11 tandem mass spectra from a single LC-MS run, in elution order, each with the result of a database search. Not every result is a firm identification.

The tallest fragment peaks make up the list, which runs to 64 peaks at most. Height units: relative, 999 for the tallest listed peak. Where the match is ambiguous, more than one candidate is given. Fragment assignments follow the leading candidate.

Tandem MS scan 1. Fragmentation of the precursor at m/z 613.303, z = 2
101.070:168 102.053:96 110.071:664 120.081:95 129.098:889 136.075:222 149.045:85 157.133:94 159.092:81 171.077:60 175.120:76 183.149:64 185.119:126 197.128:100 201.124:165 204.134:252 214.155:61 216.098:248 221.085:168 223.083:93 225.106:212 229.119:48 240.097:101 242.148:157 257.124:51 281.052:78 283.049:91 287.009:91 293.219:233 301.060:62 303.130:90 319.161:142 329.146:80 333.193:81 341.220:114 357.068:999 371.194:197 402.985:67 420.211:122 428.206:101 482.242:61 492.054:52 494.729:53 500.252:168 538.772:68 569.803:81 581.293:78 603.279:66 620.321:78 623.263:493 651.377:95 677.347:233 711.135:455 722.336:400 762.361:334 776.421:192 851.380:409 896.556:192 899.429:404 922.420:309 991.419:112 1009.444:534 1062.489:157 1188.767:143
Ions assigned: 175.12 = y1, 623.26 = y5, 722.34 = y6, 216.10 = b2, 303.13 = b3
Peptide: TNSAKVGIEC[Methylthio]R picked at isotope +2
Posterior probability: 50%
Precursor neutral mass: 1224.591 Da (M+2 peak)

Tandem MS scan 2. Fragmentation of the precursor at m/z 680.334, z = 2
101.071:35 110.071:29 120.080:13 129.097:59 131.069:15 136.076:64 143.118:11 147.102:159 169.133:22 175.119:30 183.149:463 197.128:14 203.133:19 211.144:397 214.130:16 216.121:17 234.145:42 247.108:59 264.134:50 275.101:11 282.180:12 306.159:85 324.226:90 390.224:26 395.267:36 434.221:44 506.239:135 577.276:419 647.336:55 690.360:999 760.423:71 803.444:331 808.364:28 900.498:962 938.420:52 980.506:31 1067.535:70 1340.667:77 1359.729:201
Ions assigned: 234.15 = y2, 434.22 = y4, 647.34 = y6, 760.42 = y7, 980.51 = y9, 1067.54 = y10, 275.10 = b2-NH3, 808.36 = b7-H2O, 101.07 = a1, 264.13 = a2, 136.08 = Y immonium
Peptide: QYSGYLNVAESK picked at isotope +1
Posterior probability: 90%
Theoretical neutral mass: 1357.6514 Da | Matched intensity: 10% | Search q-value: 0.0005 | Precursor neutral mass: 1358.653 Da (M+1 peak) | Order taken from the database: Q1-Y2, G4-Y5, N7-V8, A9-E10, S11-K12

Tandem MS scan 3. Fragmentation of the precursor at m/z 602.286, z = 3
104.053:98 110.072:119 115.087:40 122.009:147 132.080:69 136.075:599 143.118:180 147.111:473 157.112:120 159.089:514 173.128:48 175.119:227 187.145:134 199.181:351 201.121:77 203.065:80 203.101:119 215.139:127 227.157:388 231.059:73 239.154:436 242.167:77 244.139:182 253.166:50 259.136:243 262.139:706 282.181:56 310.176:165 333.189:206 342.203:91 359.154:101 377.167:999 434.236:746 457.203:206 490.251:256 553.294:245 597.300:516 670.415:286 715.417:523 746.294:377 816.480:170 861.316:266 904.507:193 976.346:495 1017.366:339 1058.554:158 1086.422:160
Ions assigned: 175.12 = y1, 333.19 = y3, 434.24 = y4, 597.30 = y5, 746.29 = y6, 861.32 = y7, 976.35 = y8, 715.42 = b7, 1058.55 = b10, 104.05 = M immonium, 136.08 = Y immonium
Peptide: KLLTMAGIDDC[Methylthio]YTSAR picked at isotope +1
Posterior probability: 99%
Theoretical neutral mass: 1802.8365 Da | Matched intensity: 34% | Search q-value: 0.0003 | Precursor neutral mass: 1803.836 Da (M+1 peak) | Order taken from the database: K1-G7, S14-A15

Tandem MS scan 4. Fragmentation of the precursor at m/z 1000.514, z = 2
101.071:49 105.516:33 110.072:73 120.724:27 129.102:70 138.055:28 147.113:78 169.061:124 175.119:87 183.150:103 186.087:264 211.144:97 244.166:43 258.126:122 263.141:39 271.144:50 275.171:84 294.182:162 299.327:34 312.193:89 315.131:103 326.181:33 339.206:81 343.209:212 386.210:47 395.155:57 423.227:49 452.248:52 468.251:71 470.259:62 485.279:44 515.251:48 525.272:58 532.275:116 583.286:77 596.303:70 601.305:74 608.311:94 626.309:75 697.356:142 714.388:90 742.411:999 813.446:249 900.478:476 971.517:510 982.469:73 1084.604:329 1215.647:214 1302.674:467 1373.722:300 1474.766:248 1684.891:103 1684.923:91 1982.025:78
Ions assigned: 147.11 = y1, 275.17 = y2, 532.28 = y4, 742.41 = y6, 813.45 = y7, 900.48 = y8, 971.52 = y9, 1084.60 = y10, 1215.65 = y11, 1302.67 = y12, 1373.72 = y13, 1474.77 = y14, 1684.89 = y16, 186.09 = b2, 315.13 = b3, 525.27 = b5, 626.31 = b6, 697.36 = b7, 129.10 = y1-H2O, 386.21 = y3-H2O, 515.25 = y4-NH3, 169.06 = b2-NH3, 395.16 = b4-NH3, 608.31 = b6-H2O, 183.15 = int(PL-CO), 211.14 = int(PL), 294.18 = int(PLT-H2O), 312.19 = int(PLT), 339.21 = int(PLQ), 470.26 = int(PLTAS), 596.30 = int(PLQEQ), 601.31 = int(PLTASM), 101.07 = Q immonium
Peptide: GQEPLTASMLASAPLQEQK picked at isotope +1
Posterior probability: 99%
Theoretical neutral mass: 1998.0092 Da | Matched intensity: 81% | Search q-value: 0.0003 | Protein match: Embryonic polyadenylate-binding protein A-like isoform X3 (epabp-a, A0AAD8CTT0) | Position in protein: 567-585 | Precursor neutral mass: 1999.013 Da (M+1 peak) | Order taken from the database: G1-Q2, P4-L5, P14-L15, Q16-E17

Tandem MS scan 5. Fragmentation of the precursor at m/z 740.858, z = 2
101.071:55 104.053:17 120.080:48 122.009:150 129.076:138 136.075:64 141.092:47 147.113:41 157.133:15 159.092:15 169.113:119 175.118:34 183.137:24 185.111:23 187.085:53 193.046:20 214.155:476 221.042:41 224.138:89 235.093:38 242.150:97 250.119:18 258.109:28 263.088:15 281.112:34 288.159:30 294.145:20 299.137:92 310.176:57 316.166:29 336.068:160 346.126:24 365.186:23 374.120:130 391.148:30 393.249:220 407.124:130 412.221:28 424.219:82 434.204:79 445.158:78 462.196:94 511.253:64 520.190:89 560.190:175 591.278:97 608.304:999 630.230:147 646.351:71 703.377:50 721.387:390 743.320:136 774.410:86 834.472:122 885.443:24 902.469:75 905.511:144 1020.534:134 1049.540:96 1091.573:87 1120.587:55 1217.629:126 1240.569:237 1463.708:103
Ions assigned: 175.12 = y1, 646.35 = y6, 774.41 = y7, 902.47 = y8, 1049.54 = y9, 1120.59 = y10, 1217.63 = y11, 263.09 = b2, 885.44 = y8-NH3, 235.09 = a2, 101.07 = Q immonium, 104.05 = M immonium, 120.08 = F immonium
Peptide: MMPAFQQAASELR picked at isotope +1
Posterior probability: 90%
Theoretical neutral mass: 1478.7010 Da | Matched intensity: 11% | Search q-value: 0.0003 | Protein match: Protein disulfide-isomerase A5 (PDIA5, A0AAD8D915) | Position in protein: 232-244 | Precursor neutral mass: 1479.701 Da (M+1 peak) | Order taken from the database: A8-L12

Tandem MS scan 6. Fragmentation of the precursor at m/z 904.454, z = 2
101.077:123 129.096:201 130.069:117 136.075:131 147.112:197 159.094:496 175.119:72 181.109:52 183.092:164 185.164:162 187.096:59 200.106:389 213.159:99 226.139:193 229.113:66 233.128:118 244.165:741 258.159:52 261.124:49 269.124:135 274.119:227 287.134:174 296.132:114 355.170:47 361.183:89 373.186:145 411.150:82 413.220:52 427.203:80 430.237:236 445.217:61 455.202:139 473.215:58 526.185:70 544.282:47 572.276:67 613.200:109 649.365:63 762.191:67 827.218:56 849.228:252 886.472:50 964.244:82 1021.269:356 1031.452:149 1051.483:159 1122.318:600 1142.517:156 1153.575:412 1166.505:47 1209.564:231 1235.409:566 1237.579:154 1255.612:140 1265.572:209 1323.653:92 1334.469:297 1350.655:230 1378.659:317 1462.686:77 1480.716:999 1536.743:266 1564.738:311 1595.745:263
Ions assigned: 147.11 = y1, 244.17 = y2, 1142.52 = y9, 1255.61 = y10, 1480.72 = y12, 1595.75 = y13, 213.16 = b2, 1265.57 = b11, 1378.66 = b12, 1564.74 = b13, 413.22 = y3-NH3, 185.16 = a2, 1237.58 = a11, 1350.66 = a12, 1536.74 = a13, 136.08 = Y immonium, 159.09 = W immonium
Peptide: IVDPQINEYNGIWPK and a sodium ion in place of a proton (+21.982 Da), position not fixed by the fragments
Posterior probability: 90%
Protein match: Vitellogenin (EOD39_12989, A0A662YPP2) | Position in protein: 68-82 | Precursor neutral mass: 1806.893 Da

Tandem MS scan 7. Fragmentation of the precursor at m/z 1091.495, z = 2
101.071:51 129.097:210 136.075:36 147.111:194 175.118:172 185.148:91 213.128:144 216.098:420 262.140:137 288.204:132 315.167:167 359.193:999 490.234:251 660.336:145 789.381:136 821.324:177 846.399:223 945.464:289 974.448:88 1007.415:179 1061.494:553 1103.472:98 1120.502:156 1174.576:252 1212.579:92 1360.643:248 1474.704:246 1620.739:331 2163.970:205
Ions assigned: 147.11 = y1, 262.14 = y2, 359.19 = y3, 490.23 = y4, 660.34 = y6, 789.38 = y7, 846.40 = y8, 974.45 = y9, 1061.49 = y10, 1174.58 = y11, 1360.64 = y12, 1474.70 = y13, 216.10 = b2, 315.17 = b3, 821.32 = b7, 1007.42 = b8, 1120.50 = b9, 1103.47 = b9-NH3, 101.07 = Q immonium
Peptide: TNVC[Methylthio]DKNWISQGEGLMPDK picked at isotope +1
Posterior probability: 99%
Theoretical neutral mass: 2179.9700 Da | Matched intensity: 74% | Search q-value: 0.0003 | Protein match: S-(hydroxymethyl)glutathione dehydrogenase (AOXY_G467, A0AAD8LV31) | Position in protein: 106-124 | Precursor neutral mass: 2180.975 Da (M+1 peak) | Order taken from the database: T1-N2, C4-K6, G14-L15

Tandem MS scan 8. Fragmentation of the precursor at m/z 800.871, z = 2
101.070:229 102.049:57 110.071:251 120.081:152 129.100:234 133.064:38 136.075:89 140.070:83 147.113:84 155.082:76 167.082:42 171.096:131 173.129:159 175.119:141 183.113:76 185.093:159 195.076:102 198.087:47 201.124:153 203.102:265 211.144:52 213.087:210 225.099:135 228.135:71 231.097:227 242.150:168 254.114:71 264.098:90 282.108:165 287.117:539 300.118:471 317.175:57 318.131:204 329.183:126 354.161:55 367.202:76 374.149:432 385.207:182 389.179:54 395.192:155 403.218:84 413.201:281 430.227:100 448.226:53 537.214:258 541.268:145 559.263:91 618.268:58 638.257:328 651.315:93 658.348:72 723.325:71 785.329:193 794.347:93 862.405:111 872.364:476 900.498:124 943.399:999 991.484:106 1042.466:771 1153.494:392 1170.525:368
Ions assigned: 287.12 = y2, 374.15 = y3, 537.21 = y4, 638.26 = y5, 785.33 = y6, 872.36 = y7, 943.40 = y8, 1042.47 = y9, 1170.53 = y10, 231.10 = b2, 318.13 = b3, 658.35 = b6, 1153.49 = y10-NH3, 213.09 = b2-H2O, 300.12 = b3-H2O, 413.20 = b4-H2O, 541.27 = b5-H2O, 203.10 = a2, 173.13 = int(SL-CO), 183.11 = int(SL-H2O), 201.12 = int(SL), 225.10 = int(SH), 228.14 = int(QV), 242.15 = int(LQ), 329.18 = int(SLQ), 430.23 = int(TSLQ), 101.07 = Q immonium, 110.07 = H immonium, 120.08 = F immonium, 136.08 = Y immonium
Peptide: ETSLQVASFTYSHM
Posterior probability: 99%
Theoretical neutral mass: 1599.7239 Da | Matched intensity: 73% | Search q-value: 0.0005 | Precursor neutral mass: 1599.727 Da | Specificity: one end was not made by the enzyme | Order taken from the database: E1-T2, H13-M14

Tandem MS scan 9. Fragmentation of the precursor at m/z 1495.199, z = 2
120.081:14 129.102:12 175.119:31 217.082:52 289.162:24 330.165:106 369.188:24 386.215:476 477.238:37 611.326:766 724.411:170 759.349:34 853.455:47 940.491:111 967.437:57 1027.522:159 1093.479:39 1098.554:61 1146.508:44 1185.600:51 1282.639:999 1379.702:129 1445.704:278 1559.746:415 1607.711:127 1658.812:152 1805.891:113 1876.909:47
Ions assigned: 175.12 = y1, 289.16 = y3, 386.22 = y4, 611.33 = y6, 724.41 = y7, 853.46 = y8, 940.49 = y9, 1027.52 = y10, 1098.55 = y11, 1282.64 = y13, 1445.70 = y14, 1559.75 = y15, 1658.81 = y16, 1805.89 = y17, 1876.91 = y18, 217.08 = b2, 330.17 = b3, 477.24 = b4, 967.44 = b9, 369.19 = y4-NH3, 1093.48 = b11-H2O, 120.08 = F immonium
Peptide: SELFSSTNTGSAFVNYPSASSELPQPGGR picked at isotope +2
Posterior probability: 95%
Theoretical neutral mass: 2986.3945 Da | Matched intensity: 91% | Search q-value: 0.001 | Precursor neutral mass: 2988.383 Da (M+2 peak) | Order taken from the database: S1-E2, S5-T9, G10-S11, P17-S18, P24-Q25

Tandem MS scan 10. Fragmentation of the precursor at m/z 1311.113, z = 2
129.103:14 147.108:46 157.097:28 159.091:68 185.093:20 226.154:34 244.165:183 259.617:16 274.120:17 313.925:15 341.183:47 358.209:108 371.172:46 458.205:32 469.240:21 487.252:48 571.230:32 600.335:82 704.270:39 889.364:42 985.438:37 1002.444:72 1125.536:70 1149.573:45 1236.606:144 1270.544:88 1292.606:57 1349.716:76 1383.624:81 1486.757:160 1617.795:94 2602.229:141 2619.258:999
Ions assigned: 244.17 = y2, 358.21 = y3, 487.25 = y4, 600.34 = y5, 1149.57 = y10, 1236.61 = y11, 1349.72 = y12, 1486.76 = y13, 1617.80 = y14, 185.09 = b2, 371.17 = b3, 458.21 = b4, 704.27 = b6, 889.36 = b8, 1002.44 = b9, 1270.54 = b11, 1383.62 = b12, 129.10 = y1-H2O, 226.15 = y2-H2O, 341.18 = y3-NH3, 469.24 = y4-H2O, 571.23 = b5-H2O, 157.10 = a2, 274.12 = int(WS), 159.09 = W immonium
Peptide: SPWSMDANLMHISYESGILENPK picked at isotope +2
Posterior probability: 99%
Theoretical neutral mass: 2618.2145 Da | Matched intensity: 54% | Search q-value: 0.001 | Protein match: Argininosuccinate synthase (ass1, A0AAD8FU30) | Position in protein: 178-200 | Precursor neutral mass: 2620.211 Da (M+2 peak) | Order taken from the database: S1-P2, M5-D6, A7-N8, Y14-I18, P22-K23

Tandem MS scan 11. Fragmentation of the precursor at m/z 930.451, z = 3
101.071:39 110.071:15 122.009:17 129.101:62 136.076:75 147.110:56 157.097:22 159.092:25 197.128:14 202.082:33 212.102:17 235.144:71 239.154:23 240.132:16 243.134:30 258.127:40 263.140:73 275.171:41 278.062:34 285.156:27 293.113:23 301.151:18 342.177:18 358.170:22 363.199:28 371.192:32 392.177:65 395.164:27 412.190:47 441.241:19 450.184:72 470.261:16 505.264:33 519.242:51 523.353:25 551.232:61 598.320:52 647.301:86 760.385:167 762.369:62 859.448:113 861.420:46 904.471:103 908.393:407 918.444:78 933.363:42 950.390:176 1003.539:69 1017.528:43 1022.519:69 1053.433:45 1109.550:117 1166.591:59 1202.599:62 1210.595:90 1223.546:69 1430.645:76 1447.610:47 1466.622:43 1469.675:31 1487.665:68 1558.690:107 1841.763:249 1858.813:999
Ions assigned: 363.20 = y3, 904.47 = y8, 1003.54 = y9, 1166.59 = y10, 1430.65 = y12, 1558.69 = y14, 1858.81 = y17, 301.15 = int(NSV), 358.17 = int(NSVG), 136.08 = Y immonium
Peptide: VLGAMAMVRNSVGADC[Methylthio]YVADELITSR picked at isotope +2
Posterior probability: 70%
Precursor neutral mass: 2788.331 Da (M+2 peak)

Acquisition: In terms of species, the sample is from Acipenser baerii. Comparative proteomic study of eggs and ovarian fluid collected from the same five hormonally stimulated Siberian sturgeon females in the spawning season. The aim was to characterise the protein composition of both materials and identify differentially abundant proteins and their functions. enzyme=trypsin. Recorded on Orbitrap Exploris 480.